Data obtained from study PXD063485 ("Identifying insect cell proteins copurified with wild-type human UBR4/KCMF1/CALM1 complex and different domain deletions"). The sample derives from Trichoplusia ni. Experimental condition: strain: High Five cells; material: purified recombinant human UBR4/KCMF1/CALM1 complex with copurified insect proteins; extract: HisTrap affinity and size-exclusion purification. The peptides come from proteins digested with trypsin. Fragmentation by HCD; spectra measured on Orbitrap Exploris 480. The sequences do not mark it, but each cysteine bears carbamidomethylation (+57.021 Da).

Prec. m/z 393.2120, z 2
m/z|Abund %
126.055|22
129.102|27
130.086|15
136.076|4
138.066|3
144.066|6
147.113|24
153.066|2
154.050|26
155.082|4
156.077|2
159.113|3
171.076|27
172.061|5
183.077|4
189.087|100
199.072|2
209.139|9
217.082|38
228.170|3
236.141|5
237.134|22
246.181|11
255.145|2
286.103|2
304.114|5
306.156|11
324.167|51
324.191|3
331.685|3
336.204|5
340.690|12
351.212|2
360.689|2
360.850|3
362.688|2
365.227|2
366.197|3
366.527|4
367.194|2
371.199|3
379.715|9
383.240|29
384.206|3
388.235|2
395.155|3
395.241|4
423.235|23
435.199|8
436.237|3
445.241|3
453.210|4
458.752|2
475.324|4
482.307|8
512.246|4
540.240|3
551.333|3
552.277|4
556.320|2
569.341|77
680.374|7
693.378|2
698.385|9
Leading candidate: SESVHVK
Match confidence: 0.99
Precursor error: +1.9 ppm
Cleavages seen: 6 of 6
Protein: Transcription initiation factor TFIID subunit 6 (LOC113492730, A0A7E5VCY3)
Termini: one end was not made by the enzyme
Peak labels: a2 (189.087), y5 (569.341), internal-SVH (324.167), b2 (217.082), y3 (383.240), y1-H2O (129.102), y1 (147.113), internal-SVHV (423.235), internal-VH (237.134), y1-NH3 (130.086), y6-H2O(2+) (340.690), y2 (246.181), internal-SVH-H2O (306.156), y6 (698.385), internal-VH-CO (209.139), y4 (482.307), y6-H2O (680.374), internal-VHV (336.204), b3 (304.114), a5 (512.246), internal-ESVH (453.210), y5-H2O (551.333), parent-H2O(2+) (384.206), b5 (540.240), y2-H2O (228.170), b3-H2O (286.103), y3-H2O (365.227), b2-H2O (199.072)